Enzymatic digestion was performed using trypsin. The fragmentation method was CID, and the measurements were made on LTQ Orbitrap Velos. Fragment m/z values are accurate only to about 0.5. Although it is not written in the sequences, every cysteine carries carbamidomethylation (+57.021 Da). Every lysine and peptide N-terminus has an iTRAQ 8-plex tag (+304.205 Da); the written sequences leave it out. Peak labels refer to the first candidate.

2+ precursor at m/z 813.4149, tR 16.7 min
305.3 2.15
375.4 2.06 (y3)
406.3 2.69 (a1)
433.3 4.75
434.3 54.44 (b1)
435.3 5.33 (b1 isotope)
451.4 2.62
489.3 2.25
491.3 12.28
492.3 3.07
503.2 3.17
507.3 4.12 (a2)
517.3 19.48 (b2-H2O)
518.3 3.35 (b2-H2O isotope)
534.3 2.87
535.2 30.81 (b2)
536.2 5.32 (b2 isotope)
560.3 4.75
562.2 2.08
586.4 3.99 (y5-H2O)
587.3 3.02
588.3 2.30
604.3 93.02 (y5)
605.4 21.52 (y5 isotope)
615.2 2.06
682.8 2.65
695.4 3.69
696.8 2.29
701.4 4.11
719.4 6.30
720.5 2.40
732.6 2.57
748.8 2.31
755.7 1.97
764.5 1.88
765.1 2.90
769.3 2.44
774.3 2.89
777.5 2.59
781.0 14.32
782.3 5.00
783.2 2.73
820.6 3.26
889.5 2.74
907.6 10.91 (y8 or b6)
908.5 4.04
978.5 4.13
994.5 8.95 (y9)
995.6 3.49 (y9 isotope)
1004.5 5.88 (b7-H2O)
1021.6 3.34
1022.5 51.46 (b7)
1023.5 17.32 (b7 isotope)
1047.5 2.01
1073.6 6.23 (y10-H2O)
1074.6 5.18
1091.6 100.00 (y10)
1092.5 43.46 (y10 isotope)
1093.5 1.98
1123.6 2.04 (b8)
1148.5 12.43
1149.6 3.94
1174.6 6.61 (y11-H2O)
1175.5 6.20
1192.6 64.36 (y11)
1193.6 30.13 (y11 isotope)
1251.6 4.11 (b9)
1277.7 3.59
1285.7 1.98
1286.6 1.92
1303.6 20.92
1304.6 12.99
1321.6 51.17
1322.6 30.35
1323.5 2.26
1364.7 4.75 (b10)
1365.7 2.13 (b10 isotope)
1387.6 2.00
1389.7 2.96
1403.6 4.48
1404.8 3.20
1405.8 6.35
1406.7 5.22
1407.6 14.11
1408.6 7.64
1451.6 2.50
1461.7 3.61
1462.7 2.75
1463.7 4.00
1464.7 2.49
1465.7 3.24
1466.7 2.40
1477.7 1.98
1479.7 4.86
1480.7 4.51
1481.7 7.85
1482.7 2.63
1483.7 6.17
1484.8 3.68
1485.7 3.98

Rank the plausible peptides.
ETPSSTDTQLSR, probability 0.99

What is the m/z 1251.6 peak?
The identity of the m/z 1251.6 peak is b9: the first 9 residues (ETPSSTDTQ), charge 1+.

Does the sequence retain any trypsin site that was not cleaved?
None present.

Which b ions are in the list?
b1, b2, b7, b8, b9 and b10.

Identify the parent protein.
FH2 domain-containing protein 1 (Fhdc1, D3ZL83, Rattus norvegicus), residues 925 to 936.